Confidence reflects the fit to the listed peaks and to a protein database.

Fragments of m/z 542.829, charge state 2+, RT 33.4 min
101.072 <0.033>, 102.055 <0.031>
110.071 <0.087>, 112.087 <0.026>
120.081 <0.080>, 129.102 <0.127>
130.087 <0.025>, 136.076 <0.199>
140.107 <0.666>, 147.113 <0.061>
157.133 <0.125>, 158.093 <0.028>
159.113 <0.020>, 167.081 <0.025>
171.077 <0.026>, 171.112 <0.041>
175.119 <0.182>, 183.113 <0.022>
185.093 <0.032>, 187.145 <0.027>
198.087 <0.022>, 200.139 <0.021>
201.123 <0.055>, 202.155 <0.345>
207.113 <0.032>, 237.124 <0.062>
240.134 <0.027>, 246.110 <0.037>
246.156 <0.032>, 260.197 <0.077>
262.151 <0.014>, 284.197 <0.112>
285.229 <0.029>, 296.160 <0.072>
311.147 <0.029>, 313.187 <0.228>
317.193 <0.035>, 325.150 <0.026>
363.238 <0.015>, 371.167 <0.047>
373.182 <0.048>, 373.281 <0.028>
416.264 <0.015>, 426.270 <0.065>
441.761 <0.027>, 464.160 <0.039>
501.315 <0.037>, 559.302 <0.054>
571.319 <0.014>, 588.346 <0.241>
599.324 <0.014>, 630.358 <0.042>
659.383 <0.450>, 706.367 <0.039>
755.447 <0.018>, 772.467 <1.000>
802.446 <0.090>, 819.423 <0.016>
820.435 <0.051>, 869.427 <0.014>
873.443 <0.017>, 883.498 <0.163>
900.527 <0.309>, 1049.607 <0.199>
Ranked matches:
#1 K(prop)QLASK(prop)AAR	90%
Elemental formula: C47H85N15O14
Theoretical neutral mass: 1083.6400 Da
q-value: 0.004
Source protein: Histone H3 (HHT1, P61830)
Position in protein: 19-27
Protein's organism: Saccharomyces cerevisiae
Order not fixed by the main ion series: none
Matched peaks: y_1+ = 175.119, y_2+ = 246.156, y_3+ = 317.193, y_4+ = 501.315, y_5+ = 588.346, y_6+ = 659.383, y_7+ = 772.467, y_8+ = 900.527, b_2+ = 313.187, b_3+ = 426.270, y_1-NH3+ = 158.093, y_5-NH3+ = 571.319, y_7-NH3+ = 755.447, y_8-NH3+ = 883.498, y_8-H2O++ = 441.761, b_2-NH3+ = 296.160, a_1+ = 157.133, imm. Q = 101.072, imm. R-NH3 = 112.087

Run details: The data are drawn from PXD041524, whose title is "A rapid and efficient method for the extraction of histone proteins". In terms of species, the sample is from Saccharomyces cerevisiae. Proteolysis: trypsin. Source instrument: Q Exactive HF.